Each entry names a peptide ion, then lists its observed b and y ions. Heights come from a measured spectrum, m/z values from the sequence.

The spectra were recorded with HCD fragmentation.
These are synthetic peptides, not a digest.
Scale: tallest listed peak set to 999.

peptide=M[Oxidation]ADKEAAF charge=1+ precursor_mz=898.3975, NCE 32
    m=733.319 h=463 b7
    m=680.325 h=290 y6
    m=662.281 h=982 b6
    m=591.244 h=876 b5
    m=565.298 h=378 y5
    m=462.202 h=240 b4
    m=334.107 h=520 b3
    m=219.080 h=999 b2

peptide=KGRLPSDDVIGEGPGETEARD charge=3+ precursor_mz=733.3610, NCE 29
    m=1324.686 h=125 b13
    m=1267.664 h=156 b12
    m=1230.560 h=178 y12
    m=1138.621 h=106 b11
    m=1117.476 h=977 y11
    m=1081.600 h=141 b10
    m=1060.454 h=251 y10
    m=1035.490 h=568 y20(2+)
    m=968.516 h=488 b9
    m=931.412 h=923 y9
    m=874.390 h=787 y8
    m=869.448 h=491 b8
    m=777.337 h=414 y7
    m=754.421 h=141 b7
    m=720.316 h=150 y6
    m=662.846 h=240 b13(2+)
    m=634.336 h=268 b12(2+)
    m=615.784 h=136 y12(2+)
    m=591.273 h=481 y5
    m=569.814 h=185 b11(2+)
    m=559.241 h=72 y11(2+)
    m=541.304 h=476 b10(2+)
    m=530.731 h=92 y10(2+)
    m=490.226 h=116 y4
    m=484.762 h=999 b9(2+)
    m=466.209 h=356 y9(2+)
    m=455.309 h=73 b4
    m=437.699 h=780 y8(2+)
    m=435.227 h=887 b8(2+)
    m=377.714 h=63 b7(2+)
    m=361.183 h=236 y3
    m=186.124 h=112 b2
    m=134.045 h=100 y1

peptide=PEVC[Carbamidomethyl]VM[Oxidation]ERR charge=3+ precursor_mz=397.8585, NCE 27
    m=866.397 h=3 y6
    m=861.348 h=4 b7
    m=706.366 h=5 y5
    m=607.298 h=3 y4
    m=585.270 h=13 b5
    m=547.758 h=999 y8(2+)
    m=509.228 h=10 b8(2+)
    m=486.202 h=31 b4
    m=483.236 h=764 y7(2+)
    m=460.263 h=6 y3
    m=433.702 h=183 y6(2+)
    m=353.687 h=23 y5(2+)
    m=331.220 h=96 y2
    m=326.171 h=42 b3
    m=304.153 h=8 y4(2+)
    m=230.635 h=7 y3(2+)
    m=227.103 h=251 b2
    m=175.119 h=83 y1
    m=166.114 h=97 y2(2+)

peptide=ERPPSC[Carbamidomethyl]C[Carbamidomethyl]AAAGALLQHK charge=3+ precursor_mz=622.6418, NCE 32
    m=1029.424 h=260 b9
    m=979.568 h=116 y10
    m=958.387 h=371 b8
    m=908.531 h=407 y9
    m=887.350 h=131 b7
    m=837.494 h=768 y8
    m=790.887 h=42 y15(2+)
    m=766.457 h=999 y7
    m=727.319 h=185 b6
    m=709.436 h=192 y6
    m=638.398 h=346 y5
    m=579.245 h=69 b11(2+)
    m=567.289 h=161 b5
    m=550.734 h=146 b10(2+)
    m=525.314 h=568 y4
    m=515.216 h=503 b9(2+)
    m=479.697 h=627 b8(2+)
    m=454.769 h=61 y9(2+)
    m=444.179 h=302 b7(2+)
    m=419.251 h=163 y8(2+)
    m=412.230 h=225 y3
    m=383.732 h=188 y7(2+)
    m=286.151 h=284 b2
    m=284.172 h=491 y2
    m=147.113 h=318 y1

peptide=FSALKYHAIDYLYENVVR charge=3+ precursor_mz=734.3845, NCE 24
    m=1309.658 h=33 b11
    m=1283.663 h=96 y10
    m=1170.579 h=362 y9
    m=1055.552 h=248 y8
    m=1031.567 h=28 b9
    m=1014.017 h=46 b17(2+)
    m=984.023 h=123 y16(2+)
    m=964.483 h=47 b16(2+)
    m=948.504 h=90 y15(2+)
    m=918.483 h=121 b8
    m=892.489 h=413 y7
    m=891.962 h=135 y14(2+)
    m=857.927 h=72 b14(2+)
    m=847.446 h=69 b7
    m=827.915 h=52 y13(2+)
    m=793.406 h=117 b13(2+)
    m=779.405 h=999 y6
    m=746.383 h=52 y12(2+)
    m=711.874 h=528 b12(2+)
    m=710.387 h=34 b6
    m=655.332 h=450 b11(2+)
    m=642.335 h=51 y10(2+)
    m=616.341 h=348 y5
    m=573.801 h=593 b10(2+)
    m=528.280 h=30 y8(2+)
    m=516.287 h=263 b9(2+)
    m=487.299 h=144 y4
    m=459.745 h=300 b8(2+)
    m=446.748 h=26 y7(2+)
    m=424.227 h=119 b7(2+)
    m=419.229 h=57 b4
    m=390.206 h=86 y6(2+)
    m=373.256 h=32 y3
    m=306.145 h=83 b3
    m=274.187 h=36 y2
    m=235.108 h=115 b2
    m=175.119 h=90 y1